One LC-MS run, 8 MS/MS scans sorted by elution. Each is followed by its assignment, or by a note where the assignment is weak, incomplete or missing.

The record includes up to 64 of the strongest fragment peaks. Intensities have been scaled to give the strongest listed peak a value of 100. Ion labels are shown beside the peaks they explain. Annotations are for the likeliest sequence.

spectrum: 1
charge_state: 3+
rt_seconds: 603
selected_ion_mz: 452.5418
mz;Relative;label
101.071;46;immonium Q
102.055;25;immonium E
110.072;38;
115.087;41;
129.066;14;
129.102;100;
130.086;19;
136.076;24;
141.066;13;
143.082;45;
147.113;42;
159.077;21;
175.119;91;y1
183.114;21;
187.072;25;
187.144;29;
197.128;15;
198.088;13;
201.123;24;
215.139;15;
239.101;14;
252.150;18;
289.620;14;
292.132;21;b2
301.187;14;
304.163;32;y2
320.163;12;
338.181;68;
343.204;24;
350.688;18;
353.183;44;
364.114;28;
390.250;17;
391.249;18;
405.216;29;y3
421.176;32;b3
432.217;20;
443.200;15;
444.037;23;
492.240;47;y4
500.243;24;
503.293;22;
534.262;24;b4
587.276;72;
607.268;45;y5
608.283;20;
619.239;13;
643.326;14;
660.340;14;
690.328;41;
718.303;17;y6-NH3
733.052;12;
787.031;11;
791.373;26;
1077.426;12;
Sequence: M[+31.9898]KELSQDSTER - very likely, 85%
Formula: C52H90N16O24S | Monoisotopic mass: 1354.6035 Da

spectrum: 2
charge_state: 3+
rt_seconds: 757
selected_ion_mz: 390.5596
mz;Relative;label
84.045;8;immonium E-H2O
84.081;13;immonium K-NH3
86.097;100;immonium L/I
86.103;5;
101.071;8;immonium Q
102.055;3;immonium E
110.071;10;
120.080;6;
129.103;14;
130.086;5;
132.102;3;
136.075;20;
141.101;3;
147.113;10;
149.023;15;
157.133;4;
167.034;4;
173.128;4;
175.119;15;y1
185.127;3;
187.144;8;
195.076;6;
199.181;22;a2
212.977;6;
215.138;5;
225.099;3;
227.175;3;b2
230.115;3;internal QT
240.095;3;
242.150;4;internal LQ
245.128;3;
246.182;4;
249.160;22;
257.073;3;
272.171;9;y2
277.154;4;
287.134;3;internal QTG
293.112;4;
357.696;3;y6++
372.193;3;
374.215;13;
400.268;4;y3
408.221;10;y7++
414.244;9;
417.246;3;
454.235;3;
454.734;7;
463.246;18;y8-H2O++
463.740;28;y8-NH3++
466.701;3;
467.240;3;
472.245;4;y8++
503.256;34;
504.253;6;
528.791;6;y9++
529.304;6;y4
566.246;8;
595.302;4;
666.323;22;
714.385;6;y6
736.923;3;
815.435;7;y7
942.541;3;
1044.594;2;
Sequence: LLQTGQEKPR - near certain, 99%
Formula: C50H88N16O16 | Monoisotopic mass: 1168.6564 Da

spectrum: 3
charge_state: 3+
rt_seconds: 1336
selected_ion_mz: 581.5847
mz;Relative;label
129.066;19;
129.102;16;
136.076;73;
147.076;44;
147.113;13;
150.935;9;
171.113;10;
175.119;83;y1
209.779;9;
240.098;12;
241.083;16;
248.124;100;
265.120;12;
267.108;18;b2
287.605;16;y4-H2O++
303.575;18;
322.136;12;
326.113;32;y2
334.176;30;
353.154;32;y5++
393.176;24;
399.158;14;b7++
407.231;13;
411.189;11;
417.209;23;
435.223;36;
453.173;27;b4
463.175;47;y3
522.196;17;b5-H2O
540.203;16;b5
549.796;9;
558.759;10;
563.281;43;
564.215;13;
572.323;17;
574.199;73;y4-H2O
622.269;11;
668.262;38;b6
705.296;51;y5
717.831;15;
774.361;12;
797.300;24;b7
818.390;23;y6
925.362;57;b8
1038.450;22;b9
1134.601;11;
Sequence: HEGESQEQILEHC[+47.9847]R - very likely, 90%
Formula: C68H107N23O29S | Monoisotopic mass: 1741.7326 Da

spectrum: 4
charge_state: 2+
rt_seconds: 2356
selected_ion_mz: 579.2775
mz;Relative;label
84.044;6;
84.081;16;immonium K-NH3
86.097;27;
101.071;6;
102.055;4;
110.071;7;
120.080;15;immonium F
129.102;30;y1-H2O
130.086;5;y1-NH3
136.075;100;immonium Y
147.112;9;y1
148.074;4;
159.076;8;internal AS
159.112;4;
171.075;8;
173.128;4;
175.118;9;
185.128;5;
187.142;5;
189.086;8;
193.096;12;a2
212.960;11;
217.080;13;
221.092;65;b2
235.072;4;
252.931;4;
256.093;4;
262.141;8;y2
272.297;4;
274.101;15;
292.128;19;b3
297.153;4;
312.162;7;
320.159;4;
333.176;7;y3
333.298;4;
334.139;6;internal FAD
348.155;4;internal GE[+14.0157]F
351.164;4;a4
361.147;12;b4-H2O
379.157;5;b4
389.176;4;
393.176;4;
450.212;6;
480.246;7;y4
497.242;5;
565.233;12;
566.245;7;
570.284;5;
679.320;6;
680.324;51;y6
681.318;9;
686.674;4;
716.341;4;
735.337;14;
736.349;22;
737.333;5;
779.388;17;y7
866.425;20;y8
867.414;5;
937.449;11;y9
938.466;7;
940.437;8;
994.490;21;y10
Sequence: YGASVGE[+14.0157]FADK - very likely, 90%
Formula: C52H76N12O18 | Monoisotopic mass: 1156.5401 Da

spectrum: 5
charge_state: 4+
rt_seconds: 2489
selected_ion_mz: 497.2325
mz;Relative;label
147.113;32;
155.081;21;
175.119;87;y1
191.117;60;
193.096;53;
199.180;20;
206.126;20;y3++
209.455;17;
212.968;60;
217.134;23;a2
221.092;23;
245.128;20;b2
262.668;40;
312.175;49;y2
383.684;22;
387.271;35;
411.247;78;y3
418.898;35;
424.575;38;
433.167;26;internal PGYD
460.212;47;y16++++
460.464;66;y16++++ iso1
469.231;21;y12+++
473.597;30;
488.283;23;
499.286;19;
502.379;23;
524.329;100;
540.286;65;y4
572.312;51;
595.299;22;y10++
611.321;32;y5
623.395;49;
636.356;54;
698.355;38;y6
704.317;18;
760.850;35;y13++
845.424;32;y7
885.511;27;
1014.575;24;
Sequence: FPGYDSESKEFSAEVHR selected as M+1 - near certain, 99%
Formula: C88H125N23O30 | Monoisotopic mass: 1983.8963 Da

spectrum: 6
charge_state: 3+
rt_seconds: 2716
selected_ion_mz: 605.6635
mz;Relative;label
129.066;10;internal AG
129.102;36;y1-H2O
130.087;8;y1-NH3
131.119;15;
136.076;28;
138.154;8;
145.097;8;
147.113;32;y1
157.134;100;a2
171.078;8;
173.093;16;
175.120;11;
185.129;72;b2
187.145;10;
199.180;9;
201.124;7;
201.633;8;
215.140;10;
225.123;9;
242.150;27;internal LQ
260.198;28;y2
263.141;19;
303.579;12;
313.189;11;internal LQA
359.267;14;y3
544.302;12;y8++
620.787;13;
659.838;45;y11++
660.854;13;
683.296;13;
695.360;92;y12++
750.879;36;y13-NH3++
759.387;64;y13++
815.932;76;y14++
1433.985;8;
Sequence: ALLQAGSSRPW[+31.9898]QEVLK - likely, 80%

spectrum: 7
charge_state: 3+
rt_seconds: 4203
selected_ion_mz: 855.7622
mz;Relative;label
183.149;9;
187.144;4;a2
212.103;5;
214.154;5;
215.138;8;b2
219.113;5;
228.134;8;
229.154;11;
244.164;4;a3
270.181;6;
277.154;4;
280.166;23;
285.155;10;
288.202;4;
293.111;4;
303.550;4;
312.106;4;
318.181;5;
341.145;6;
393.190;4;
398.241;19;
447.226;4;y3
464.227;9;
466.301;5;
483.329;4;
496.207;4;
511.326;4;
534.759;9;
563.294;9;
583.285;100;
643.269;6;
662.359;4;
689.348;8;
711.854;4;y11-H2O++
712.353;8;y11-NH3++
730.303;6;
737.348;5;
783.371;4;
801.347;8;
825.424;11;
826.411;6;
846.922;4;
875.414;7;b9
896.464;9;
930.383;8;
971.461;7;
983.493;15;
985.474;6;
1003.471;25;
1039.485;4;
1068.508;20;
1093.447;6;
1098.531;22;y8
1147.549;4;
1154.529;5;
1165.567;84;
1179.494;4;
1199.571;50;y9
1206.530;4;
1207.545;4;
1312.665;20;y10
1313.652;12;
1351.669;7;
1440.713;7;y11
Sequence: ITGGAM[+15.9949]QLSFTQLTIDYYPYHK selected as M+2 - likely, 65%

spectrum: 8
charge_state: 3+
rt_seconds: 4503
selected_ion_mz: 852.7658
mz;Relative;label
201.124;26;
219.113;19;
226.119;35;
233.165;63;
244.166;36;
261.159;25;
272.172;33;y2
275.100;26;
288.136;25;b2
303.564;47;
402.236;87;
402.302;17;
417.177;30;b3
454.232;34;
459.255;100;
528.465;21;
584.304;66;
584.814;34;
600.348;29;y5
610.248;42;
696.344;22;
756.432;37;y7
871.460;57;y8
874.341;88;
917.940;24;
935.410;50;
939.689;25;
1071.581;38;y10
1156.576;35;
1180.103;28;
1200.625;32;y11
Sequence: C[+71.0371]LEVLQANDNAIESLDGVTNLPR selected as M+1 - very likely, 85%
Formula: C107H179N31O39S | Monoisotopic mass: 2554.2697 Da

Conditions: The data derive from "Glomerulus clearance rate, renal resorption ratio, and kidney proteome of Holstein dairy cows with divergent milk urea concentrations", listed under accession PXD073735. This sample is of Bos taurus origin. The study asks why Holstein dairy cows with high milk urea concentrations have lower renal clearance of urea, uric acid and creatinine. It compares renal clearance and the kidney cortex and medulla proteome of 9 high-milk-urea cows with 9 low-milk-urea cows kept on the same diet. The sample: strain: German Holstein; material: kidney cortex and medulla; medium: total mixed ration, 15% crude protein. Protease: trypsin. The instrument was Q Exactive HF.